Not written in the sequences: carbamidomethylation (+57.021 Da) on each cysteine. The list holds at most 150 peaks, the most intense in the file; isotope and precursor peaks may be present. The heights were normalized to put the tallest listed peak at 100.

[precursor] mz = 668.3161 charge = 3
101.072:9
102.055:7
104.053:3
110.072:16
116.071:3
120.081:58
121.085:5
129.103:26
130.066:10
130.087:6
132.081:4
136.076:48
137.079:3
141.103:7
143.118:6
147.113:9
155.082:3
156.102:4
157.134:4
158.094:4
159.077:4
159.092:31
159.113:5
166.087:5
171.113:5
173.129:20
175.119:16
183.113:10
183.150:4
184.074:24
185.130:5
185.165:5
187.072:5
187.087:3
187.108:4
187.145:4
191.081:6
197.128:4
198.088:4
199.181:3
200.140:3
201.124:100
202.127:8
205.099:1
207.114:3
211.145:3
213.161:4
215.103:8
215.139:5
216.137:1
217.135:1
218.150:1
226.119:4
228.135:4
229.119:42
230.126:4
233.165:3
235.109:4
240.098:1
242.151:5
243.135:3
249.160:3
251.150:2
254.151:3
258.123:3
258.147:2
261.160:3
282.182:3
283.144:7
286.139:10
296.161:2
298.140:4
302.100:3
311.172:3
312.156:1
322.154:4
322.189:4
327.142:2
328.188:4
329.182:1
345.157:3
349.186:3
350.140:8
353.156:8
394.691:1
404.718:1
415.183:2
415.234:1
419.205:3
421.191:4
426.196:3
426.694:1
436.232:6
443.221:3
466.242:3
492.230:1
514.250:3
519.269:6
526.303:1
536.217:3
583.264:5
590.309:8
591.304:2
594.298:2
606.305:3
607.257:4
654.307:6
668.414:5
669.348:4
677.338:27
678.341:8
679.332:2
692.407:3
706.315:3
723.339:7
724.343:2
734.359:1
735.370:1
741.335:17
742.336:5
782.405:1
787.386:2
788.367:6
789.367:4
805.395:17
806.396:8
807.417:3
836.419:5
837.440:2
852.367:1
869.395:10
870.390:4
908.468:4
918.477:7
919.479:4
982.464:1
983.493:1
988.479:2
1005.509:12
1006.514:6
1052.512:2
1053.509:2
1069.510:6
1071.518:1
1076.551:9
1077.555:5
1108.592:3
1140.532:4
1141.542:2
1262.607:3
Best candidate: DLVDAYWASLQSAM(ox)NFR
Chance of being right: 99%
Alternative assignments: nothing close
Precursor error: +0.5 ppm | Backbone bonds with an ion: 13 of 16
Matched peaks:
101.072,imm(Q)
104.053,imm(M)
120.081,imm(F)
121.085,imm(F) 13C
136.076,imm(Y)
137.079,imm(Y) 13C
158.094,y(1)-NH3
159.077,internal AS
159.092,imm(W)
175.119,y(1)
185.165,internal LV-CO
187.072,internal DA
187.108,internal VD-CO
201.124,a(2)
202.127,a(2) 13C
207.114,internal AY-CO
213.161,internal LV
215.103,internal VD
229.119,b(2)
235.109,internal AY
242.151,internal LQ
258.123,internal WA
286.139,internal VDA
311.172,internal SLQ-H2O
322.189,y(2)
328.188,b(3)
329.182,internal SLQ
345.157,internal WAS
419.205,y(3)-NH3
421.191,internal AYW
426.196,y(7)-H2O++
426.694,y(7)-H2O++ 13C
436.232,y(3)
443.221,b(4)
514.250,b(5)
519.269,y(4)-CH4SO
536.217,internal DAYW
583.264,y(4)
590.309,y(5)-CH4SO
654.307,y(5)
677.338,y(6)-CH4SO
678.341,y(6)-CH4SO 13C
741.335,y(6)
742.336,y(6) 13C
805.395,y(7)-CH4SO
806.396,y(7)-CH4SO 13C
852.367,y(7)-NH3
869.395,y(7)
918.477,y(8)-CH4SO
919.479,y(8)-CH4SO 13C
1005.509,y(9)-CH4SO
1006.514,y(9)-CH4SO 13C
1069.510,y(9)
1076.551,y(10)-CH4SO
1077.555,y(10)-CH4SO 13C
1140.532,y(10)
1141.542,y(10) 13C
1262.607,b(11)

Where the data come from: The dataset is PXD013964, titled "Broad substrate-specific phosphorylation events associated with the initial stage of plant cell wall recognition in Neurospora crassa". The biological material was derived from Neurospora crassa. Sample conditions: strain: FGSC 2489; genotype: wild type; medium: Vogel's salts, pre-grown on 2% sucrose; treatment: D-galacturonic acid + L-rhamnose; dose: 1 mM each; time: 2 minute. Enzyme: trypsin. Instrument used: Q Exactive.